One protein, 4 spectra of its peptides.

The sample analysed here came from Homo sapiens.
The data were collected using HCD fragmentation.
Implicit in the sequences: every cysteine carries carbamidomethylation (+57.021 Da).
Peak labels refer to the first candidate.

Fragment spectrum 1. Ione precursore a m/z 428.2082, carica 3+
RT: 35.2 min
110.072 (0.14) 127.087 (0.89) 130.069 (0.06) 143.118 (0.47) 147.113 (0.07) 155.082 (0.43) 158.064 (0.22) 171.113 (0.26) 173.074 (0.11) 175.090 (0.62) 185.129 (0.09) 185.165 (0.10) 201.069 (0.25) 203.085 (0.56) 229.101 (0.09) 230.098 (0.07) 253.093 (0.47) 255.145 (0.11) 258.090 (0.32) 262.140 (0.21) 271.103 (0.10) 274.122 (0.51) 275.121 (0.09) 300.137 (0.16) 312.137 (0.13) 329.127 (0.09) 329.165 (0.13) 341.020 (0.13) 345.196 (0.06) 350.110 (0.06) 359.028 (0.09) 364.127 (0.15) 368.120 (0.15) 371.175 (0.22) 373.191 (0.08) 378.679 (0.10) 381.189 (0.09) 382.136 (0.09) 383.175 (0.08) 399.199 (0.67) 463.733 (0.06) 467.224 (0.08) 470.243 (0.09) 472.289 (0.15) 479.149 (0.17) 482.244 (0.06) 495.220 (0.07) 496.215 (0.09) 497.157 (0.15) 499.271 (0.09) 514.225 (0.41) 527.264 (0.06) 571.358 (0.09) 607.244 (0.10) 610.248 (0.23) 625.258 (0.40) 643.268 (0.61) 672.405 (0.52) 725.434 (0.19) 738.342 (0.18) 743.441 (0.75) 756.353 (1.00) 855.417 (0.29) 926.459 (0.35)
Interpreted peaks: 110.072 [H immonium]; 147.113 [y1]; 230.098 [a2]; 258.090 [b2]; 262.140 [y2]; 329.165 [a3]; 364.127 [internal EDH-H2O]; 368.120 [internal DHD]; 378.679 [y6(2+)]; 381.189 [y3-H2O]; 382.136 [internal EDH]; 399.199 [y3]; 463.733 [y8(2+)]; 495.220 [internal LEDH]; 496.215 [y4-H2O]; 499.271 [a5]; 514.225 [y4]; 527.264 [b5]; 625.258 [y5-H2O]; 643.268 [y5]; 738.342 [y6-H2O]; 756.353 [y6]; 855.417 [y7]; 926.459 [y8]
Rank 1: PCVAVLEDHDK
Confidence: 99%

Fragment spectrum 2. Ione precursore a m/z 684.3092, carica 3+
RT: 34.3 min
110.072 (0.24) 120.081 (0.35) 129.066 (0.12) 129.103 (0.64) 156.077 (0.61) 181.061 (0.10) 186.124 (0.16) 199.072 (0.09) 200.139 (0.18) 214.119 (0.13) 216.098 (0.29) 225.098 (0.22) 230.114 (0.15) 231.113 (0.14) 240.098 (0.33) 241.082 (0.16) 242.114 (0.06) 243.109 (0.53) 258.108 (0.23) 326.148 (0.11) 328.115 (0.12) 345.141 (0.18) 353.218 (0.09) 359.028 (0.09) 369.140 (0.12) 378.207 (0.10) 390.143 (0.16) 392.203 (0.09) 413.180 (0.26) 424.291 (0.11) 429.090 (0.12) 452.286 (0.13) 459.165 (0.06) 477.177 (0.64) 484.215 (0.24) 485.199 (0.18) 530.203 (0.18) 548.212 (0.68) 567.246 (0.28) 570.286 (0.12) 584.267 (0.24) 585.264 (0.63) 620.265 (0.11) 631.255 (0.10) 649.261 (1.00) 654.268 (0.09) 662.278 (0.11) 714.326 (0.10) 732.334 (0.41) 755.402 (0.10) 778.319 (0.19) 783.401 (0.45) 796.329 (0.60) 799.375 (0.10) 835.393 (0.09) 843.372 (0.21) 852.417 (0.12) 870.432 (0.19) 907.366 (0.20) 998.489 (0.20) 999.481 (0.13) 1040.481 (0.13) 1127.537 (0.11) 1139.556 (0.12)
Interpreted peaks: 110.072 [H immonium]; 120.081 [F immonium]; 156.077 [y1]; 186.124 [internal KG]; 200.139 [b2]; 214.119 [internal NV]; 216.098 [internal SQ]; 225.098 [y2-H2O]; 230.114 [internal QE-CO]; 240.098 [internal QE-H2O]; 242.114 [internal GPS]; 243.109 [y2]; 258.108 [internal QE]; 326.148 [y3-CH4SO]; 345.141 [internal SQE]; 390.143 [y3]; 392.203 [b8(2+)]; 413.180 [y4-CH4SO]; 459.165 [y4-H2O]; 477.177 [y4]; 484.215 [y5-CH4SO]; 530.203 [y5-H2O]; 548.212 [y5]; 570.286 [b6]; 585.264 [y6-CH4SO]; 631.255 [y6-H2O]; 649.261 [y6]; 732.334 [y7-CH4SO]; 755.402 [a8]; 778.319 [y7-H2O]; 783.401 [b8]; 796.329 [y7]; 852.417 [b9-H2O]; 870.432 [b9]; 907.366 [y8-NH3]; 998.489 [b10]; 1127.537 [b11]
Rank 1: AKGPSENVSQEQFTASM[Oxidation]SH
Confidence: 99%

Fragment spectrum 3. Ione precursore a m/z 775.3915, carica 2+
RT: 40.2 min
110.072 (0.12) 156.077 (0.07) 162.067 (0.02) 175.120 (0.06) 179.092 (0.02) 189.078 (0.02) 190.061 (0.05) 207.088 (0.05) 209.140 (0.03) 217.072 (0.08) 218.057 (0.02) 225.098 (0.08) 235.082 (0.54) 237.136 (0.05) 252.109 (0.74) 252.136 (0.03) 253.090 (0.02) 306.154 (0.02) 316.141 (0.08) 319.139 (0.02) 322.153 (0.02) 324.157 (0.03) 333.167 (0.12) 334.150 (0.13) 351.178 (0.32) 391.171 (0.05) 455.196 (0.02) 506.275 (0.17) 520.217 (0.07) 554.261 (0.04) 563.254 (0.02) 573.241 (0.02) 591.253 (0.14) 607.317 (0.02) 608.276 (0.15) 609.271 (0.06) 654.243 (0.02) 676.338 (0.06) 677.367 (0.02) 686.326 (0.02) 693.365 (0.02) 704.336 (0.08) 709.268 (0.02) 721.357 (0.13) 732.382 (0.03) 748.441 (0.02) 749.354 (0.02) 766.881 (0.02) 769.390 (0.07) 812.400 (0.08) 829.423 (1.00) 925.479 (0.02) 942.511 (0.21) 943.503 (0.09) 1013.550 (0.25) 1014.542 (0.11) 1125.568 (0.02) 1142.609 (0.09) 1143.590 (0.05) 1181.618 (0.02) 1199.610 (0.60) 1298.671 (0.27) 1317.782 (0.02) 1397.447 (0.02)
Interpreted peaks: 110.072 [H immonium]; 175.120 [y1]; 209.140 [internal HV-CO]; 235.082 [b2-NH3]; 237.136 [internal HV]; 252.109 [b2]; 324.157 [internal PPE]; 333.167 [b3-H2O]; 334.150 [b3-NH3]; 351.178 [b3]; 391.171 [b4-NH3]; 455.196 [internal PPEM]; 506.275 [y4]; 520.217 [b5-NH3]; 554.261 [internal PPEMV]; 591.253 [b6-NH3]; 608.276 [b6]; 693.365 [a7]; 704.336 [b7-NH3]; 721.357 [b7]; 732.382 [y6]; 766.881 [precursor-NH3(2+)]; 812.400 [y7-NH3]; 829.423 [y7]; 925.479 [y8-NH3]; 942.511 [y8]; 1013.550 [y9]; 1125.568 [y10-NH3]; 1142.609 [y10]; 1181.618 [y11-H2O]; 1199.610 [y11]; 1298.671 [y12]
Rank 1: NHVGEALPPEMVTR
Confidence: 99%

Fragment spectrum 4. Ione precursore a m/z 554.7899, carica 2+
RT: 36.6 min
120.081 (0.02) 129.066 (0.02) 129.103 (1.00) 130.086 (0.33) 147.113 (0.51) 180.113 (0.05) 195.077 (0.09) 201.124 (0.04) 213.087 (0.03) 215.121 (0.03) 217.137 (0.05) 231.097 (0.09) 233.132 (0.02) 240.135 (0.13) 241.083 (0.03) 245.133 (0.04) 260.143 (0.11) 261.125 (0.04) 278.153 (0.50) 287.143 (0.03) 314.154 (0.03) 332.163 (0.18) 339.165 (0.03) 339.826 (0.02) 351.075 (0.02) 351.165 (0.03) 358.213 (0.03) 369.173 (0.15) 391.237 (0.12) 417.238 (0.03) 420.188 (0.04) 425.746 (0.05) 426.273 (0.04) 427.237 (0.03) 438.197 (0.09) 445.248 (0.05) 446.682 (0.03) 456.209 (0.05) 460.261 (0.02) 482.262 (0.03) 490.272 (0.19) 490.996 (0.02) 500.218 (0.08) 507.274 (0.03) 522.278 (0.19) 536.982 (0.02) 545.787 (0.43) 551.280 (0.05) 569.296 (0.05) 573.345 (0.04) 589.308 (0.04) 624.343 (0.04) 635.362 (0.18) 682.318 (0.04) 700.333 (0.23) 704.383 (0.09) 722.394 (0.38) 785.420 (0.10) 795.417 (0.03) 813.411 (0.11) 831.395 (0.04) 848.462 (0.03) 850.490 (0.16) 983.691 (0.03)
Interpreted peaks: 129.103 [y1-H2O]; 130.086 [y1-NH3]; 147.113 [y1]; 201.124 [internal SL]; 217.137 [internal LM-CO]; 231.097 [a2]; 241.083 [b2-H2O]; 245.133 [internal LM]; 260.143 [y2-H2O]; 261.125 [y2-NH3]; 278.153 [y2]; 314.154 [internal SLM-H2O]; 332.163 [internal SLM]; 351.165 [b6-NH3(2+)]; 369.173 [b3-H2O]; 391.237 [y3]; 417.238 [y7-NH3(2+)]; 425.746 [y7(2+)]; 445.248 [internal SLMI]; 456.209 [b4-H2O]; 460.261 [internal KSLM]; 490.272 [y8(2+)]; 522.278 [y4]; 545.787 [precursor-H2O(2+)]; 569.296 [b5-H2O]; 635.362 [y5]; 700.333 [b6-H2O]; 704.383 [y6-H2O]; 722.394 [y6]; 813.411 [b7-H2O]; 850.490 [y7]
Rank 1: EEKSLMIMK
Confidence: 99%

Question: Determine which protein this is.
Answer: MTOR-associated protein MEAK7 (MEAK7, Q6P9B6).

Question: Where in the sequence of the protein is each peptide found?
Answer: NHVGEALPPEMVTR (52-65), AKGPSENVSQEQFTASMSH (79-97), EEKSLMIMK (104-112), PCVAVLEDHDK (291-301).

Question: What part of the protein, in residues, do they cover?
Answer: 53 of the 456 residues, or 12%.